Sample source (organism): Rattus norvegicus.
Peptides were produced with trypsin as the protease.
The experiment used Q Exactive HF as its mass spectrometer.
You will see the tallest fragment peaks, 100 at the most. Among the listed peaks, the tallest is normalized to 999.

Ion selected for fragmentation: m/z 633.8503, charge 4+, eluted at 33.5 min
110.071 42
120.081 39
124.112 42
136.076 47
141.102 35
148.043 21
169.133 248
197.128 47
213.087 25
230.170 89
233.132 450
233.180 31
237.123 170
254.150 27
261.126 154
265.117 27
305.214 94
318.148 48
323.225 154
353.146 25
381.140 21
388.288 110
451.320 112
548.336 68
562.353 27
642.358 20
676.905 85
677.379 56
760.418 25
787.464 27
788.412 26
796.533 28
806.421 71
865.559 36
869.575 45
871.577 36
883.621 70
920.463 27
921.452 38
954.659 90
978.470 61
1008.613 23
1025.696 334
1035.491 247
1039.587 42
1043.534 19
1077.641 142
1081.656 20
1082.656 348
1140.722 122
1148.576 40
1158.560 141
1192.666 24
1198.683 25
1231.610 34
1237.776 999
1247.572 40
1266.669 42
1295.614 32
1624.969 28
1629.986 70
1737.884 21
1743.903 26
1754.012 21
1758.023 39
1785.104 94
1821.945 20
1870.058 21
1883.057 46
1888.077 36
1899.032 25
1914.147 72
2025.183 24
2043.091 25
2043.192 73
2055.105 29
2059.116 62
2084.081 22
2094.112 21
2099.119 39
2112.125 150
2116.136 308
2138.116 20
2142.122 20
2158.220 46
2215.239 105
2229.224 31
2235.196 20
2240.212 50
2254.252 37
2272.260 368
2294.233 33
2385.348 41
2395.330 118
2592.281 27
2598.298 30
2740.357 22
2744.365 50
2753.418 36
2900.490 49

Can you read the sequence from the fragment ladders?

The precursor appears at m/z 633.8503 with charge 4+; its neutral mass is 2531.372 Da.

Series: y; read from: C-terminus; start: water plus a proton (19.018):
y1 451.320: +432.302 = K(+304.21)
y2 883.621: +432.301 = K(+304.21)
y3 954.659: +71.038 = A
y4 1025.696: +71.037 = A
y5 1140.722: +115.026 = D
y6 1237.776: +97.054 = P
y8 1785.104: +547.328 = a gap that could be D + K(+304.21)
y9 1914.147: +129.043 = E
y10 2043.192: +129.045 = E
y11 2158.220: +115.028 = D
y12 2215.239: +57.019 = G
y13 2272.260: +57.021 = G
y14 2385.348: +113.088 = L/I
Difference between MH+ and the last y ion: 147.03 = M(+15.99)

b series, read from the N-terminus, beginning at a proton (1.007):
b2 261.126: +260.119 = a gap that could be L/I + M(+15.99), or P + Y
b3 318.148: +57.022 = G
b 1295.614: +977.466 = a gap, not read here

Result: M[Oxidation]LGGDEE<gap 547.328>PDAAK[TMTpro]K[TMTpro], incomplete where a mass is shown. Leu and Ile weigh the same, so both are written L.

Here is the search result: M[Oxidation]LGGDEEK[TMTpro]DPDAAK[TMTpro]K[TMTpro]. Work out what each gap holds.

547.328 = K[TMTpro]D (calculated 547.329)
The peptide's calculated mass is 2531.372 Da.

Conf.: 0.99
Fragment annotation: 451.320 [y1]; 883.621 [y2]; 954.659 [y3]; 1025.696 [y4]; 1140.722 [y5]; 1237.776 [y6]; 676.905 [y7²⁺]; 1785.104 [y8]; 1914.147 [y9]; 2043.192 [y10]; 2158.220 [y11]; 2215.239 [y12]; 2272.260 [y13]; 2385.348 [y14]; 261.126 [b2]; 318.148 [b3]; 1295.614 [b9]; 562.353 [y5-NH3²⁺]; 2025.183 [y10-H2O]; 2254.252 [y13-H2O]; 197.128 [b2-CH4SO]; 254.150 [b3-CH4SO]; 1231.610 [b9-CH4SO]; 233.132 [a2]; 213.087 [int(DP)]; 548.336 [int(K[TMTpro]D)]; 677.379 [int(EK[TMTpro]D)]; 760.418 [int(K[TMTpro]DPD)]; 787.464 [int(PDAAK[TMTpro])]; 806.421 [int(DEEK[TMTpro])]; 305.214 [whole tag]